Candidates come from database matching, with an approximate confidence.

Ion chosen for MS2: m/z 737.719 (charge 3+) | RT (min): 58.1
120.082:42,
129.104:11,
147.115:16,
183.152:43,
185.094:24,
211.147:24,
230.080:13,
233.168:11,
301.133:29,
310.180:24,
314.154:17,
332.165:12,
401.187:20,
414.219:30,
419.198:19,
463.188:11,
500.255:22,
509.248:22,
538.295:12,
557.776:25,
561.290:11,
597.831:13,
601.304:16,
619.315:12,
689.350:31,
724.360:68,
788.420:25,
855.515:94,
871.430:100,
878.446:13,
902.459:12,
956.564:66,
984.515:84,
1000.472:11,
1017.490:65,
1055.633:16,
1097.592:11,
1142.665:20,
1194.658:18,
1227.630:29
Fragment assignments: {"y1 +K": 147.12, "y2 +Y": 310.18, "y4 +EV": 538.30, "y6 +GE": 724.36, "y7 +F": 871.43, "y8 +I": 984.52, "y9 +I": 1097.59, "y10 +P": 1194.66, "y10^2+": 597.83, "b2 +YH": 301.13, "b3 +I": 414.22, "b4 +F": 561.29, "b5 +Q": 689.35, "b6 +V": 788.42, "b7 +N": 902.46, "b8 +D": 1017.49, "b8^2+": 509.25, "b9^2+ +P": 557.78, "b10 +I": 1227.63, "y1-H2O": 129.10, "b8-NH3": 1000.47, "PI-CO internal": 183.15, "PI internal": 211.15, "ND internal": 230.08, "FGEE internal": 463.19, "imm(F)": 120.08}
Best match: YHIFQVNDPIIFGEEVYK
Confidence: secure
Could also be: none
Calculated monoisotopic mass: 2210.1048 Da | Matched intensity: 68% | Bonds covered: 14 of 17 | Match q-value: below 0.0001 | Measured neutral mass: 2210.135 Da | Residues whose order the peaks leave open: Y1-H2, G13-E14, E15-V16

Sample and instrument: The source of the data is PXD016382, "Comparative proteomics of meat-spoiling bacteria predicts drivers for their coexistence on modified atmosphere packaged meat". Conditions of this sample: material: bacterial cells; medium: meat simulation medium; time: exponential growth phase. Proteolysis: trypsin. MS/MS on Q Exactive HF-X, fragmentation by HCD.